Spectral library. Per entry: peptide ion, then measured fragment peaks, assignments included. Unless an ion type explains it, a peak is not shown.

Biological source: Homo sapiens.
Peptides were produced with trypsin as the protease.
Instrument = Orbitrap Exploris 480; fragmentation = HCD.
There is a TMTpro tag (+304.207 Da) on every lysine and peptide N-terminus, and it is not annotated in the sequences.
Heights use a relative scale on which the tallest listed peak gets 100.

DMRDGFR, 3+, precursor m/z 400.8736
m/z = 112.087, y = 37, label = R-17 immonium
m/z = 120.081, y = 58, label = F immonium
m/z = 158.093, y = 32, label = y1-17
m/z = 175.119, y = 100, label = y1
m/z = 305.214, y = 43, label = whole tag
m/z = 379.209, y = 46, label = y3
m/z = 391.193, y = 73, label = y6(2+)
m/z = 420.241, y = 32, label = b1
m/z = 460.197, y = 7, label = internal MRDG
m/z = 494.236, y = 18, label = y4
m/z = 633.310, y = 12, label = y5-17
m/z = 764.351, y = 7, label = y6-17
ID confidence: very high, 98%